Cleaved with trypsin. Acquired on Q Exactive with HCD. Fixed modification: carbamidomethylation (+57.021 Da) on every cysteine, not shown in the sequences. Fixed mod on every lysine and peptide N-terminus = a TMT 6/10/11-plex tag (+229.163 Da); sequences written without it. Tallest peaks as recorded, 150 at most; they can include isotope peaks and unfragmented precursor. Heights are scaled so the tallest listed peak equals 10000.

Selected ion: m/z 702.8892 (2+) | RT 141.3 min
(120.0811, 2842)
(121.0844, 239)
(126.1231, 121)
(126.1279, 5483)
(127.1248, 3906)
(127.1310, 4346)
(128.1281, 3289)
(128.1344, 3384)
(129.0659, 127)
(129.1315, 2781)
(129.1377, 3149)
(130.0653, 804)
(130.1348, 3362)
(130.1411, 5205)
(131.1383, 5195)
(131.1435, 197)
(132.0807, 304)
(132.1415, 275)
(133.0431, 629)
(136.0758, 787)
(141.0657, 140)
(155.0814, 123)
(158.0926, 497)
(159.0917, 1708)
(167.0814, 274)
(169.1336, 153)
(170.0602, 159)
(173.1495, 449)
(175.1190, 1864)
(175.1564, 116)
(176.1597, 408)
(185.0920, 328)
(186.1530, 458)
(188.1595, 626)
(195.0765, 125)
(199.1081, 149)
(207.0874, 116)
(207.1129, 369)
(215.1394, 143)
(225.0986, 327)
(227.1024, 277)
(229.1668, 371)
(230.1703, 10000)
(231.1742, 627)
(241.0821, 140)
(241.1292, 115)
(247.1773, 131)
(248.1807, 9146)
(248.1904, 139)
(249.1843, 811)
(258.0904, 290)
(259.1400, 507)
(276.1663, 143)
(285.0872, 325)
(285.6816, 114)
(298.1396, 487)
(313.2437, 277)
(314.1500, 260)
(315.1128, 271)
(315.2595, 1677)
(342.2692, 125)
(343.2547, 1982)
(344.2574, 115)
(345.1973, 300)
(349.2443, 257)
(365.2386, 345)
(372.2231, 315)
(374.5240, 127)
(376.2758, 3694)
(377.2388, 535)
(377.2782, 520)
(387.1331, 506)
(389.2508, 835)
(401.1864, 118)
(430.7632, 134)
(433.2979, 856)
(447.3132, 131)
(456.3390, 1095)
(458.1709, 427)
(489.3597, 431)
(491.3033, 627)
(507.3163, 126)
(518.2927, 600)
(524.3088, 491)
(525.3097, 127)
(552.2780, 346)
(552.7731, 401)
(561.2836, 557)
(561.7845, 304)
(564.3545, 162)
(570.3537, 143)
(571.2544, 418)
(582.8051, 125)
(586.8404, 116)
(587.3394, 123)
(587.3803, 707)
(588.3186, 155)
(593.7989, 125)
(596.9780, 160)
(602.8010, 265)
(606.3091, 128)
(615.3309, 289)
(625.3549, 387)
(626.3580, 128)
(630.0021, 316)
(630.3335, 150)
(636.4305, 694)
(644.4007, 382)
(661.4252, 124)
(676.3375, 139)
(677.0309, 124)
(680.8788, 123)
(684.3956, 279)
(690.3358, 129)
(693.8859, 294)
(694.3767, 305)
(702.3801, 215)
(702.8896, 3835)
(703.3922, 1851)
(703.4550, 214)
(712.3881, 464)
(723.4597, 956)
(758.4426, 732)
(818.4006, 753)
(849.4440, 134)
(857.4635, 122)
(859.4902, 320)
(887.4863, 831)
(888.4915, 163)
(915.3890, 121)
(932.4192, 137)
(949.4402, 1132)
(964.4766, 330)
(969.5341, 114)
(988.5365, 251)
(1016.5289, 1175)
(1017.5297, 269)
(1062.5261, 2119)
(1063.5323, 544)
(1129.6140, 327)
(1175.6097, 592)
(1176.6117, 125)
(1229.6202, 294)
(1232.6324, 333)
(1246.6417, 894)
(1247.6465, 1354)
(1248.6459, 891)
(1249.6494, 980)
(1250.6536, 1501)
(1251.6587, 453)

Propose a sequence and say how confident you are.
ILMGNEELTR
Estimated probability: 99%

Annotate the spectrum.
175.1190 y1, 276.1663 y2, 389.2508 y3, 518.2927 y4, 818.4006 y7, 949.4402 y8, 1062.5261 y9, 343.2547 b1, 456.3390 b2, 587.3803 b3, 644.4007 b4, 758.4426 b5, 887.4863 b6, 1016.5289 b7, 1129.6140 b8, 158.0926 y1-NH3, 259.1400 y2-NH3, 372.2231 y3-NH3, 401.1864 y7-NH3²⁺, 932.4192 y8-NH3, 315.2595 a1, 859.4902 a6, 988.5365 a7, 693.8859 precursor-H2O²⁺, 694.3767 precursor-NH3²⁺, 702.8896 precursor²⁺, 230.1703 cleaved tag, 126.1231 reporter, 126.1279 reporter, 127.1248 reporter, 127.1310 reporter, 128.1281 reporter, 128.1344 reporter, 129.1315 reporter, 129.1377 reporter, 130.1348 reporter, 130.1411 reporter, 131.1383 reporter, 131.1435 reporter, 132.1415 reporter M+1, 231.1742 cleaved tag M+1, 344.2574 b1 M+1, 703.3922 precursor²⁺ M+1, 888.4915 b6 M+1, 1017.5297 b7 M+1, 1063.5323 y9 M+1

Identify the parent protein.
THO complex subunit 1 (THOC1, Q96FV9), residues 431 to 440.